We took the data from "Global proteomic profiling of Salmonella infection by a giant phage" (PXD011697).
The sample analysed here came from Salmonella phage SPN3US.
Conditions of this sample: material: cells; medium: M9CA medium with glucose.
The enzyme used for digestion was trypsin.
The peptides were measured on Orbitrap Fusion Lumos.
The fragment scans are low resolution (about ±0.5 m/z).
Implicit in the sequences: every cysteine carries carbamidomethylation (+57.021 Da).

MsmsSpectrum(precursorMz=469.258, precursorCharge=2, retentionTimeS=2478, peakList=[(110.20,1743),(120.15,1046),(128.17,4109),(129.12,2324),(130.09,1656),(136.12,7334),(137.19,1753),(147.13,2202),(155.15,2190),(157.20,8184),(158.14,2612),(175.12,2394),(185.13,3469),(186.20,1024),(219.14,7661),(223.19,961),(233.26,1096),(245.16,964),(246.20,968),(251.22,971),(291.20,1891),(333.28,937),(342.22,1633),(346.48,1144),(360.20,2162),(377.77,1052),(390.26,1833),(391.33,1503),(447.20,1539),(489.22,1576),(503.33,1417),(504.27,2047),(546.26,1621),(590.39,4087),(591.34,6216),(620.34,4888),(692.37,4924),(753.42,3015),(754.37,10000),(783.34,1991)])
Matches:
1. ALYSLSQR, probability 0.99
Mods: none | Share of listed intensity explained: 29% | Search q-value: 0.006 | Protein match: Virion structural protein (SPN3US_0142, G5DEN5) | Residues: 2-9 | Taxon: Salmonella phage | Observed mass: 936.501 Da
Ion assignments:
136.12: immonium Y
157.20: a2
175.12: y1
185.13: b2
390.26: y3
503.33: y4
590.39: y5
753.42: y6